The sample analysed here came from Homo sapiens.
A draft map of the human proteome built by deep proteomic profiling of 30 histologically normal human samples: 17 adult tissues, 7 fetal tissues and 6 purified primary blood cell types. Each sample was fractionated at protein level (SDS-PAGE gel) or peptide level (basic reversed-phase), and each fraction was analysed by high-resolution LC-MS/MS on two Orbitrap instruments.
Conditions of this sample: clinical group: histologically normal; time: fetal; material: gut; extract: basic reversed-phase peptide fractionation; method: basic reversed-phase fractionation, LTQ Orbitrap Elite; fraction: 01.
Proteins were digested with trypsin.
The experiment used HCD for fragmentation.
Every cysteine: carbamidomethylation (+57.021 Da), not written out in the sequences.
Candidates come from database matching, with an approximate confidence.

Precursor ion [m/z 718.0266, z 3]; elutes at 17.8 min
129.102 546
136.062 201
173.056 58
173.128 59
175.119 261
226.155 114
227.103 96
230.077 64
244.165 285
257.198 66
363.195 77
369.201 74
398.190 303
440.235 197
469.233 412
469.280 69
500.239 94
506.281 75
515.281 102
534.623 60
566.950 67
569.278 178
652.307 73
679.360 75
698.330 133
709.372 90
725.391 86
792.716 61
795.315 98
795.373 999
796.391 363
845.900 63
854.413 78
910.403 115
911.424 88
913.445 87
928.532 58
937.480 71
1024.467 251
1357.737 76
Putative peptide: KKSTPKEETVNDPEEAGHR
Probability: 0.99
Monoisotopic mass: 2151.0556 Da | Matched intensity: 54% | Protein match: Nucleolar protein 56 (NOP56, O00567) | Location: 535-553 | Taxon: Homo sapiens | Residues whose order the peaks leave open: S3-T9, V10-N11, G17-H18
Peak labels:
ion	m/z
y7	795.373
b2^2	129.102
y7^2	398.190
y1	175.119
y4	440.235
y5	569.278
y6	698.330
y8	910.403
PK internal	226.155
b9^2	515.281
PE internal	227.103
b9-H2O^2	506.281
b12^2	679.360
y3	369.201
b2	257.198
ND internal	230.077